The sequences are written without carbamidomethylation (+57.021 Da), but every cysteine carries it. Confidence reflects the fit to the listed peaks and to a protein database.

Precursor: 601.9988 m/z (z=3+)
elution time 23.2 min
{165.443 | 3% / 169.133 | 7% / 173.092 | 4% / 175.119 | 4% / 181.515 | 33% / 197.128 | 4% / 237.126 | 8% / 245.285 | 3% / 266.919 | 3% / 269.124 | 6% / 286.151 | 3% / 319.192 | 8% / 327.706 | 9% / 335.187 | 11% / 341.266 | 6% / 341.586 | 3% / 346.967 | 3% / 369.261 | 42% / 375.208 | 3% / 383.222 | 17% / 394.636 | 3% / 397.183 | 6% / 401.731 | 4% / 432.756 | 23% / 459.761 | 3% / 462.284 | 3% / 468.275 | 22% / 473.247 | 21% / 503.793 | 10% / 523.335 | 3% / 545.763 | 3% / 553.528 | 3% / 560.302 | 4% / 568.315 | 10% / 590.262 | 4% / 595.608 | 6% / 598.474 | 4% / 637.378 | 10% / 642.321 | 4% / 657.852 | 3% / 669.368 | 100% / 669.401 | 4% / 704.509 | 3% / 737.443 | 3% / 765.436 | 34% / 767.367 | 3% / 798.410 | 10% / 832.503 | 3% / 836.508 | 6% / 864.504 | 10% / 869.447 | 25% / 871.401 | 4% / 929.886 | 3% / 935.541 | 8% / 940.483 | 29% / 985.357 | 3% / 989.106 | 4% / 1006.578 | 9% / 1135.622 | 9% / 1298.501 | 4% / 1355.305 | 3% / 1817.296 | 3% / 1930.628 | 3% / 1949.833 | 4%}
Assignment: RLVPGNQVAAEPVPSNR
Reliability: firm
Chemical formula: C77H130N26O24 | Calculated monoisotopic mass: 1802.9751 Da | Error: -0.3 ppm | Explained intensity: 75% | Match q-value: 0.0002 | Source protein: Guanylate cyclase domain-containing protein (CHLRE_01g030500v5, A0A2K3E6N8) | Location: 147-163 | Taxon: Chlamydomonas reinhardtii | Neutral mass: 1802.975 Da | Order taken from the database: R1-V3, P4-G5, P12-V13, P14-N16
Ions assigned:
669.368 → y6
369.261 → b3
765.436 → b7
940.483 → y9
869.447 → y8
432.756 → b8²⁺
468.275 → b9²⁺
473.247 → y4
383.222 → b7²⁺
335.187 → y6²⁺
637.378 → b6
798.410 → y7
568.315 → b11²⁺
503.793 → b10²⁺
864.504 → b8
1006.578 → b10
1135.622 → b11
237.126 → y4²⁺
935.541 → b9
319.192 → b6²⁺
169.133 → int VP-CO
836.508 → a8
269.124 → int PGN
397.183 → int PGNQ
341.266 → a3
197.128 → int VP
175.119 → y1
523.335 → b5
459.761 → b9-NH3²⁺
737.443 → a7

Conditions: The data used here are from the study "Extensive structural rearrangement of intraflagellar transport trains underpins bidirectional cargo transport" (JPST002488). The sample derives from Chlamydomonas reinhardtii. Sample conditions: strain: CC-4422 (dhc1b-3, mt+); genotype: dhc1b-3 temperature-sensitive dynein-2 heavy chain mutant; material: cilia; treatment: 34 °C for 10 hours, in situ DSSO cross-linking; medium: Tris-acetate-phosphate (TAP); extract: DSSO cross-linked peptides, size exclusion chromatography fraction; fraction: SEC C4. Digestion of the proteins employed trypsin. Mass spectrometer: Orbitrap Eclipse.